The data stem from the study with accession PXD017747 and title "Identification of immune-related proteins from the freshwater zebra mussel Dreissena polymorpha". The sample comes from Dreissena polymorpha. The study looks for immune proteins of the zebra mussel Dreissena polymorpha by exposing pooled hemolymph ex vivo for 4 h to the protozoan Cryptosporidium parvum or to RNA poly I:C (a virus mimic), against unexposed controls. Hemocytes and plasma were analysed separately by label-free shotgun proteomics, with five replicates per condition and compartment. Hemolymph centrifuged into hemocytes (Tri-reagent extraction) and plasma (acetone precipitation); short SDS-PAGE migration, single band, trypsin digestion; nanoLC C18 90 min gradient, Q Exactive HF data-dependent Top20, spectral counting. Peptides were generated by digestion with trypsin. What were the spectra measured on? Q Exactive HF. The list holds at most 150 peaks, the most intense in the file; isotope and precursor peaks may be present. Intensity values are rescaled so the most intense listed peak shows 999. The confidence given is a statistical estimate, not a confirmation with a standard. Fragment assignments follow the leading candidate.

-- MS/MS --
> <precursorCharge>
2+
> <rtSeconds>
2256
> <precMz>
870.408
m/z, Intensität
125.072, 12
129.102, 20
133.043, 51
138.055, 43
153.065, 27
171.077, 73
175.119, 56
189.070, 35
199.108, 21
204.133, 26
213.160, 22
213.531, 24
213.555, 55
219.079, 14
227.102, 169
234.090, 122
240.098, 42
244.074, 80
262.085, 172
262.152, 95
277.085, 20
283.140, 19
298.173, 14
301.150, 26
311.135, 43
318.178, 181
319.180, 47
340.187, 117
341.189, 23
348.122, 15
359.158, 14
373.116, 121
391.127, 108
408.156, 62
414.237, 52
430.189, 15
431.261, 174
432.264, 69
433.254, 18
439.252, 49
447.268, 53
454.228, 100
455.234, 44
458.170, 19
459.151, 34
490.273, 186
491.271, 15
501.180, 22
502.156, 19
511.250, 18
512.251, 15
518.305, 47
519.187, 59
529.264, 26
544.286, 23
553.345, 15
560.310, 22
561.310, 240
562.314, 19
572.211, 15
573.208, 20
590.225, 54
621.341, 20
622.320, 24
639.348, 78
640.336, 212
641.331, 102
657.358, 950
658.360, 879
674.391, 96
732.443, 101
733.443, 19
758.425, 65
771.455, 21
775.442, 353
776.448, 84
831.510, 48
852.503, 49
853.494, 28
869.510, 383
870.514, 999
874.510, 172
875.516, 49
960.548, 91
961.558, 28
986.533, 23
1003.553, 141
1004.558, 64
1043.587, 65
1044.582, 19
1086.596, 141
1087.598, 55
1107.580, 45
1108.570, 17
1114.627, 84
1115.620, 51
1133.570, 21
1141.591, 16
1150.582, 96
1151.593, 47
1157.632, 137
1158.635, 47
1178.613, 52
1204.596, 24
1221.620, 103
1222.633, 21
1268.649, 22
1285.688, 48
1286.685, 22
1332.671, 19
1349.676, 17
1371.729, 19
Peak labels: 133.043 a1, 175.119 y1, 219.079 AM[+15.9949] internal, 234.090 a2, 244.074 b2-H2O, 262.085 b2, 262.152 y2, 277.085 M[+15.9949]E internal, 348.122 AM[+15.9949]E internal, 359.158 TEQ internal, 373.116 b3-H2O, 391.127 b3, 433.254 y3, 490.273 y4, 501.180 b4-H2O, 502.156 b4-NH3, 519.187 b4, 544.286 y5-NH3, 561.310 y5, 562.314 y5 isotope, 572.211 b5-H2O, 590.225 b5, 657.358 y6-NH3, 674.391 y6, 758.425 y7-NH3, 775.442 y7, 776.448 y7 isotope, 874.510 y8, 875.516 y8 isotope, 986.533 y9-NH3, 1003.553 y9, 1004.558 y9 isotope, 1086.596 y10-CH4SO, 1087.598 y10-CH4SO isotope, 1133.570 y10-NH3, 1150.582 y10, 1151.593 y10 isotope, 1157.632 y11-CH4SO, 1158.635 y11-CH4SO isotope, 1204.596 y11-NH3, 1221.620 y11, 1222.633 y11 isotope, 1285.688 y12-CH4SO, 1286.685 y12-CH4SO isotope, 1332.671 y12-NH3, 1349.676 y12
Assignment: C[+57.0215]TEQAM[+15.9949]EVTLAGK[+43.0058]SR
How sure: 0.90
Molecular formula: C68H118N22O27S2 | Theoretical neutral mass: 1738.7978 Da | Bond coverage: 13 of 14 | Protein: Uncharacterized protein (DPMN_145644, A0A9D4J1D9) | Stretches of unproven order: C1-T2